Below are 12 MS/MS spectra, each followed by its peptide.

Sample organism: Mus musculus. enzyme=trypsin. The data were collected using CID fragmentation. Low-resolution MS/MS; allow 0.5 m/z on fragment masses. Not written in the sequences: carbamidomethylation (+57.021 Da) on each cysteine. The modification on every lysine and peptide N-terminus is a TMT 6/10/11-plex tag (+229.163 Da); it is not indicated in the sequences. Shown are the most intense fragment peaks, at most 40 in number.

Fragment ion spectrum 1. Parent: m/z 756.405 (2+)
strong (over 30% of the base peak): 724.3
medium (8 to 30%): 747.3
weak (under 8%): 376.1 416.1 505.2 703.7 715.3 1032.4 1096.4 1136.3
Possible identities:
* ADTM[Oxidation]TLEEK	90%
Modifications: oxidation on M4
Formula: C58[13C]8H112N12[15N]2O23S
Backbone bonds with an ion: 3 of 8
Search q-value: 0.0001
Protein: Neuronal-specific septin-3 (Septin3, Q9Z1S5)
Residues: 209-217
Measured neutral mass: 1510.795 Da
Peak assignments:
376.1 y1
505.2 y2
1096.4 y7
416.1 b2

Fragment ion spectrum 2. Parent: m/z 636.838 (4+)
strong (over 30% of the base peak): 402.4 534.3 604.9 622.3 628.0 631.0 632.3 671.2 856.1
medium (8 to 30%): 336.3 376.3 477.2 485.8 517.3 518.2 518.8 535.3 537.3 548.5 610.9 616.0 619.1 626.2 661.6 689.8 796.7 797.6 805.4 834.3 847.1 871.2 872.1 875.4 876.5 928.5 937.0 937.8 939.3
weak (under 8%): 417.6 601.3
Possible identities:
* KTDYESAGNNATYHGTK	99%
Modifications: only the fixed ones
Formula: C102[13C]12H177N26[15N]3O36
Backbone bonds with an ion: 8 of 16
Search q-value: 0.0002
Protein: Catenin delta-2 (Ctnnd2, O35927)
Residues: 1109-1125
Measured neutral mass: 2543.323 Da
Peak assignments:
376.3 y1
477.2 y2
534.3 y3
417.6 y5^2
402.4 b3^2
548.5 b5^2
805.4 b11^2
856.1 b12^2
937.8 b13^2
517.3 y3-NH3
847.1 b12-H2O^2
671.2 y4 or b14^3
632.3 precursor-H2O^4
535.3 y3 iso1

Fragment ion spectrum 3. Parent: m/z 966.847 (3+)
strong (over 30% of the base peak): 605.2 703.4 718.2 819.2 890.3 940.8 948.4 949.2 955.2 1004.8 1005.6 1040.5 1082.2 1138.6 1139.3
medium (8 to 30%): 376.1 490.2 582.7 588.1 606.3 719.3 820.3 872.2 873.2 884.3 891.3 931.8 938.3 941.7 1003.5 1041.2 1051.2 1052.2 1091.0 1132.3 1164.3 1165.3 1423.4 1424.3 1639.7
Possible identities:
* TQMNSFLLSTASQQEIATLDNK	99%
Modifications: only the fixed ones
Formula: C119[13C]8H210N30[15N]2O42S
Backbone bonds with an ion: 12 of 21
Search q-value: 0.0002
Protein: SWI/SNF-related matrix-associated actin-dependent regulator of chromatin subfamily D member 1 (Smarcd1, Q61466)
Residues: 402-423
Measured neutral mass: 2897.519 Da
Peak assignments:
376.1 y1
490.2 y2
605.2 y3
718.2 y4
819.2 y5
890.3 y6
1003.5 y7
1132.3 y8
938.3 b6
1051.2 b7
1164.3 b8
582.7 b8^2
1423.4 b11
884.3 b14^2
948.4 b15^2
1004.8 b16^2
1040.5 b17^2
1091.0 b18^2
588.1 y3-NH3
872.2 y6-H2O
703.4 b11-H2O^2
1082.2 b18-H2O^2
1138.6 b19-H2O^2
606.3 y3 iso1
719.3 y4 iso1
820.3 y5 iso1
891.3 y6 iso1
1424.3 b11 iso1

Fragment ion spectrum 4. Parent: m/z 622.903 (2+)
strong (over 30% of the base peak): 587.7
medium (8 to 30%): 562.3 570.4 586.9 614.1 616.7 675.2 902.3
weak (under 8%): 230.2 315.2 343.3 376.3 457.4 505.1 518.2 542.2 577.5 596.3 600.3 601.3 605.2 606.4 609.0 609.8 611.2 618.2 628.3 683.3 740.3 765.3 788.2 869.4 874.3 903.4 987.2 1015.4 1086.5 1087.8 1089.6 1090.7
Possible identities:
* INILGEK	99%
Modifications: only the fixed ones
Formula: C51[13C]8H103N11[15N]2O15
Backbone bonds with an ion: 5 of 6
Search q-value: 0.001
Protein: E3 ubiquitin-protein ligase Hakai (Cbll1, Q9JIY2)
Residues: 95-101
Measured neutral mass: 1243.791 Da
Peak assignments:
376.3 y1
562.3 y3
675.2 y4
902.3 y6
343.3 b1
457.4 b2
570.4 b3
683.3 b4
869.4 b6
315.2 a1
542.2 a3
614.1 precursor-H2O^2
903.4 y6 iso1

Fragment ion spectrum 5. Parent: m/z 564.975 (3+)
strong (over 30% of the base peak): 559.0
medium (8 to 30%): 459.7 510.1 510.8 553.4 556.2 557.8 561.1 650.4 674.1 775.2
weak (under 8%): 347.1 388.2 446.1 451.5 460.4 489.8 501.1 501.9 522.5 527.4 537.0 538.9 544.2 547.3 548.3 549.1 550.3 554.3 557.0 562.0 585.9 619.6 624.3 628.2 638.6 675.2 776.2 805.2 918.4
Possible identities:
* IQYNGLTLDVDGR	99%
Modifications: only the fixed ones
Formula: C71[13C]4H122N19[15N]O24
Backbone bonds with an ion: 6 of 12
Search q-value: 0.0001
Protein: Receptor-type tyrosine-protein phosphatase S (Ptprs, B0V2N1)
Residues: 1043-1055
Measured neutral mass: 1691.903 Da
Peak assignments:
347.1 y3
446.1 y4
561.1 y5
775.2 y7
388.2 y7^2
805.2 b5
918.4 b6
459.7 b6^2
510.1 b7^2
624.3 b9^2
557.8 b8-H2O^2
674.1 y6 or b10^2
559.0 precursor-H2O^3
562.0 y5 iso1
776.2 y7 iso1

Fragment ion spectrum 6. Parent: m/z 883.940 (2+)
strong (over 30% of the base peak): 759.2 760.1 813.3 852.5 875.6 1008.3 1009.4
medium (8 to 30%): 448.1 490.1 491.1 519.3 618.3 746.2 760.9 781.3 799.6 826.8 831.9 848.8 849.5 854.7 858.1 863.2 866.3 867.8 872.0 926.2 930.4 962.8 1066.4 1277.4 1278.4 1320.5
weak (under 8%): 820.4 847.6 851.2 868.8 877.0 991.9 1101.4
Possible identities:
* AFAVQFDGPDWER	98%
Modifications: only the fixed ones
Formula: C79[13C]4H116N19[15N]O23
Backbone bonds with an ion: 6 of 12
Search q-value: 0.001
Protein: SH2 domain-containing adapter protein D (Shd, O88834)
Residues: 185-197
Measured neutral mass: 1765.865 Da
Peak assignments:
490.1 y3
759.2 y6
448.1 b2
519.3 b3
618.3 b4
746.2 b5
1008.3 b7
1277.4 b10
875.6 precursor-NH3^2

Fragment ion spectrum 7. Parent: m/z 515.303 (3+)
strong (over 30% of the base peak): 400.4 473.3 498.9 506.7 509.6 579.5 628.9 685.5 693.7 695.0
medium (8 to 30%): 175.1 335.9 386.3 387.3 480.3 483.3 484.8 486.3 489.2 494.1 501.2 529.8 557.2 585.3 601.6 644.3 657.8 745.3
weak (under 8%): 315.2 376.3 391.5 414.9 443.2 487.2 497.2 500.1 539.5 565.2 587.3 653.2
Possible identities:
* IGRNECVVVIR	99%
Modifications: only the fixed ones
Formula: C63[13C]4H119N20[15N]O18S
Backbone bonds with an ion: 8 of 10
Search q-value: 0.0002
Protein: Eukaryotic translation initiation factor 2 subunit 1 (Eif2s1, Q6ZWX6)
Residues: 65-75
Measured neutral mass: 1542.887 Da
Peak assignments:
175.1 y1
486.3 y4
585.3 y5
745.3 y6
601.6 y10^2
335.9 b4^2
480.3 b6^2
529.8 b7^2
579.5 b8^2
628.9 b9^2
685.5 b10^2
539.5 b3-NH3
315.2 a1
400.4 b5^2 or b2
509.6 precursor-H2O^3
487.2 y4 iso1

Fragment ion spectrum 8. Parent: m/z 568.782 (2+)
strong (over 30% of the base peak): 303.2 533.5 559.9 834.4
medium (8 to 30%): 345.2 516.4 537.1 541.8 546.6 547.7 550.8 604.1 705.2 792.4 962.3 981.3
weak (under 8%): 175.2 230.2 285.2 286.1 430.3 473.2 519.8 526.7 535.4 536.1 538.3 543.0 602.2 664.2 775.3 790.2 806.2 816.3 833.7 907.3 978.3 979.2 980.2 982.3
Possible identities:
* DQMTEQR	99%
Modifications: only the fixed ones
Formula: C42[13C]4H78N13[15N]O17S
Backbone bonds with an ion: 6 of 6
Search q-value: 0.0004
Protein: Inositol 1,4,5-trisphosphate-gated calcium channel ITPR1 (Itpr1, P11881)
Residues: 2720-2726
Measured neutral mass: 1135.549 Da
Peak assignments:
175.2 y1
303.2 y2
533.5 y4
664.2 y5
792.4 y6
345.2 b1
473.2 b2
604.1 b3
705.2 b4
834.4 b5
962.3 b6
285.2 y2-H2O
286.1 y2-NH3
516.4 y4-NH3
775.3 y6-NH3
816.3 b5-H2O
559.9 precursor-H2O^2

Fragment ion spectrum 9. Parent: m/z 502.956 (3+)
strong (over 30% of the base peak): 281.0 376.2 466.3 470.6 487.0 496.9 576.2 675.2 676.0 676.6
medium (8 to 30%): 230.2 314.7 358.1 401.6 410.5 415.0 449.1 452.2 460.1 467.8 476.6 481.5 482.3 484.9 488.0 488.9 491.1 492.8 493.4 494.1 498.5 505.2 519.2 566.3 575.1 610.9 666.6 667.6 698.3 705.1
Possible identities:
* RLESSEAEK	99%
Modifications: only the fixed ones
Formula: C58[13C]8H113N15[15N]2O22
Backbone bonds with an ion: 3 of 8
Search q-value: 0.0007
Protein: Ankycorbin (Rai14, Q9EP71)
Residues: 445-453
Measured neutral mass: 1505.846 Da
Peak assignments:
376.2 y1
576.2 y3
314.7 b3^2
466.3 b6^2
566.3 b8^2
505.2 y2 or y7^2

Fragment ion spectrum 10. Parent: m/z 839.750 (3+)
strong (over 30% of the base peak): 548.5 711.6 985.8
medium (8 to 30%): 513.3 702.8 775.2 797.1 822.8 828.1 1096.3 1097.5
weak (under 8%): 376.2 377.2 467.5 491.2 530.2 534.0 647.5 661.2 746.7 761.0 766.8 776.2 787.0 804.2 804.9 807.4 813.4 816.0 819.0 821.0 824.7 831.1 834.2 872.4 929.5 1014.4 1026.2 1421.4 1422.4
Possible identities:
* TGCFGCLAPFCELNLGDK	90%
Modifications: only the fixed ones
Formula: C104[13C]8H175N25[15N]2O32S3
Backbone bonds with an ion: 6 of 17
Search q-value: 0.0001
Protein: E3 ubiquitin-protein ligase CHFR (Chfr, Q810L3)
Residues: 527-544
Measured neutral mass: 2516.228 Da
Peak assignments:
376.2 y1
491.2 y2
661.2 y4
775.2 y5
1421.4 y10
711.6 y10^2
746.7 y11^2
513.3 b7^2
1096.3 b8
548.5 y3 or b8^2
702.8 y10-NH3^2 or y10-H2O^2
985.8 y15^2 or b15^2
776.2 y5 iso1
1422.4 y10 iso1

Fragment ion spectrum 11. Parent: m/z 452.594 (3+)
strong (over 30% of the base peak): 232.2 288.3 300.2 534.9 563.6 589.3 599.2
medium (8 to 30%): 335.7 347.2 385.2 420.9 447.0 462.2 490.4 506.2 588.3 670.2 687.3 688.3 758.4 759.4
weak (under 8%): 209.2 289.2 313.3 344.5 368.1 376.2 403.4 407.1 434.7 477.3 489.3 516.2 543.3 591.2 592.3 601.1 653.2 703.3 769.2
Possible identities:
* TVICHLDIR	99%
Modifications: only the fixed ones
Formula: C56[13C]4H103N16[15N]O16S
Backbone bonds with an ion: 6 of 8
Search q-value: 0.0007
Protein: R3H and coiled-coil domain-containing protein 1 (R3hcc1, Q8BSI6)
Residues: 75-83
Measured neutral mass: 1354.760 Da
Peak assignments:
288.3 y2
516.2 y4
653.2 y5
407.1 y6^2
543.3 b3
703.3 b4
420.9 b5^2
477.3 b6^2
534.9 b7^2
591.2 b8^2
385.2 y3-H2O

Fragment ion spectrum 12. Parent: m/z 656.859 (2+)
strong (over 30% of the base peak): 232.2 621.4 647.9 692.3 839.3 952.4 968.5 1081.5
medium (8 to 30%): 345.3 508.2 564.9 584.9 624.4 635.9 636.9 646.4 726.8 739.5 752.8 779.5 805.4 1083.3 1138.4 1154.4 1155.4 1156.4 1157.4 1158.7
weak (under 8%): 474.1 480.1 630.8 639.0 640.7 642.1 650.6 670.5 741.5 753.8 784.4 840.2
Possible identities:
* DYIAFIEGR	99%
Modifications: only the fixed ones
Formula: C58[13C]4H94N13[15N]O17
Backbone bonds with an ion: 7 of 8
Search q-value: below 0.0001
Protein: Membrane-bound glycerophospholipid O-acyltransferase 2 (Mboat2, Q8R3I2)
Residues: 197-205
Measured neutral mass: 1311.703 Da
Peak assignments:
232.2 y2
474.1 y4
692.3 y6
805.4 y7
968.5 y8
345.3 b1
508.2 b2
839.3 b5
952.4 b6
1081.5 b7
1138.4 b8
480.1 a2
621.4 y5 or b3
647.9 precursor-H2O^2
840.2 b5 iso1